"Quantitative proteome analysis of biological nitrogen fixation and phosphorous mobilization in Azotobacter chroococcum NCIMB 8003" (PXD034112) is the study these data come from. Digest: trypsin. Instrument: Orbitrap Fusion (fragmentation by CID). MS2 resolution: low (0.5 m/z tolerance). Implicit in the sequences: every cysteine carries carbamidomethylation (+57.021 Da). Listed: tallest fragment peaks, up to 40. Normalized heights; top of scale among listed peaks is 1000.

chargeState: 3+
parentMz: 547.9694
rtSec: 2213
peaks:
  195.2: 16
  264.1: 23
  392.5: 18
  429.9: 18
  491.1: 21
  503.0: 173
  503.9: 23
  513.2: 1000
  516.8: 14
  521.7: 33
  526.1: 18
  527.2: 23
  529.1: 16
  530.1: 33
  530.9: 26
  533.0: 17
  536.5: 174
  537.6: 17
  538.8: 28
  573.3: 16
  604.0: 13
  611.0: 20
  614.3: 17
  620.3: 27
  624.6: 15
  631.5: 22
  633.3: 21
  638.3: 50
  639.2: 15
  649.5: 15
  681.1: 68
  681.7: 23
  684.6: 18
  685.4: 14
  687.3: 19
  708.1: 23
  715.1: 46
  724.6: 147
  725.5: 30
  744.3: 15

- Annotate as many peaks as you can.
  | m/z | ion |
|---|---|
| 631.5 | y5 |
| 503.0 | y8(2+) +PYL |
| 681.1 | y11(2+) +LQD |
| 724.6 | y12(2+) +S |
| 638.3 | b6 |
| 264.1 | b3-18 |
| 620.3 | b6-18 |
| 639.2 | b6 isotope |

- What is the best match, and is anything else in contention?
    GHSLQDPYLNTLRK, probability 0.99

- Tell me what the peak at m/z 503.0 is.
  m/z 503.0 = y8(2+); the last 8 residues (PYLNTLRK), charge 2+.

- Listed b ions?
  b6.

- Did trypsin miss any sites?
  1 found, after R13.